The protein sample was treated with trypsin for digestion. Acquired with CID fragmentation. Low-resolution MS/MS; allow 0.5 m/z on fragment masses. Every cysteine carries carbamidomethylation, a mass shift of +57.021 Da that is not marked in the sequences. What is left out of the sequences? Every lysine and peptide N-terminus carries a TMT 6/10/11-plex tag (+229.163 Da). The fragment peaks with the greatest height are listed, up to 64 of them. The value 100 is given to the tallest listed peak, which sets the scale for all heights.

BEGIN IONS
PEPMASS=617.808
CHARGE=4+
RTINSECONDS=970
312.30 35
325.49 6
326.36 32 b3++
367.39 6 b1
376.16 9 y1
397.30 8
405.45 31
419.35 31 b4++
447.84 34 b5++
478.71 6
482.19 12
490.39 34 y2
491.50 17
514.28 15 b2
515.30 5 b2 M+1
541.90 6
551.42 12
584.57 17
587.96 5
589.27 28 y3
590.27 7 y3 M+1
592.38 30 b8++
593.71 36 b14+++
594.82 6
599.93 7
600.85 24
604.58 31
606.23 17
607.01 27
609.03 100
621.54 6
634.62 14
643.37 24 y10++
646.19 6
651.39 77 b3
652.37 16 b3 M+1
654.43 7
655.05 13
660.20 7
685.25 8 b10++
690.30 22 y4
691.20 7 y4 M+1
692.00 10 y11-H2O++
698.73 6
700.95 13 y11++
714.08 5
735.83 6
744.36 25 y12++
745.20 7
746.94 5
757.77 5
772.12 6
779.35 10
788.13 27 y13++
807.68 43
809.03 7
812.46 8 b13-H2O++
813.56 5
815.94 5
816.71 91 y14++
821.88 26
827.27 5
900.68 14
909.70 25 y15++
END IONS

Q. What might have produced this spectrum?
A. HFHWGSSDGQGSEHTVNK (0.99)

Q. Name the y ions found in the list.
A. y1, y2, y3, y4, y10, y11, y12, y13, y14 and y15.

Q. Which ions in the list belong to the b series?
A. b1, b2, b3, b4, b5, b8, b10 and b14.